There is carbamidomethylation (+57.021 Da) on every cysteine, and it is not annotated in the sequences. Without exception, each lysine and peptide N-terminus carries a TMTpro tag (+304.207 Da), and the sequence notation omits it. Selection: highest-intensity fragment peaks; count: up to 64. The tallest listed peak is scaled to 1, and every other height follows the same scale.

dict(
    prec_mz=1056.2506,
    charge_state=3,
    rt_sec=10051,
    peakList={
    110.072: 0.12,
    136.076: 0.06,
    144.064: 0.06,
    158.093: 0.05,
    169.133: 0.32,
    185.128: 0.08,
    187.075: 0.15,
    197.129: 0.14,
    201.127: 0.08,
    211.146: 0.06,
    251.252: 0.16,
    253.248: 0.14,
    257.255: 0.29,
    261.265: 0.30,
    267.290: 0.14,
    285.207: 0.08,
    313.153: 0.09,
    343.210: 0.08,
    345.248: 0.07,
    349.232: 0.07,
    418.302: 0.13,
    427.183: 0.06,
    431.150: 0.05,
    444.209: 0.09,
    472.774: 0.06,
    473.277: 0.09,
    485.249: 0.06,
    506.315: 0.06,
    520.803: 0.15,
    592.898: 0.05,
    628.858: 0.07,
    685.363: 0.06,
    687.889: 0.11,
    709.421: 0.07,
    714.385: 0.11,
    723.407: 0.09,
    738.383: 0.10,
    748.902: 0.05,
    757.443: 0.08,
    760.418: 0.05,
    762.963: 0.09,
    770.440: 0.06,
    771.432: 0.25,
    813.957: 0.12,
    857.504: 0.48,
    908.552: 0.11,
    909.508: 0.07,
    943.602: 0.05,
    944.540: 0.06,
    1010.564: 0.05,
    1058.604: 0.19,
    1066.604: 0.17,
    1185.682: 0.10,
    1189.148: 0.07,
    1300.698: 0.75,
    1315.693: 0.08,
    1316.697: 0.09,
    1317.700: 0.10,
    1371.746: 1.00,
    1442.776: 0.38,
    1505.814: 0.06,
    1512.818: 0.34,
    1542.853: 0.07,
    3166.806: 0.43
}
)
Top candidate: IPENVSLQDAAVLPVSYGTAILAVEHR, 0.90
Modifications: only the fixed ones
Fragment assignments:
b10 1371.746
b9 1300.698
b5 857.504
b11 1442.776
y14 1512.818
int PV-CO 169.133
y10 1066.604
int PV 197.129
b1 418.302
H immonium 110.072
b8 1185.682
y25-H2O^2 1317.700
int SLQD 444.209
y12 1316.697
int AI 185.128
int LP 211.146
b6 944.540
Y immonium 136.076
y1-NH3 158.093

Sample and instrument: Sample species: Cricetulus griseus. Experimental condition: run type: fraction series; strain: CHO-K1 GS; material: cells; extract: tryptic peptides, high pH reversed-phase fraction; fraction: fraction 3. Digest: trypsin. What were the spectra measured on? timsTOF Pro.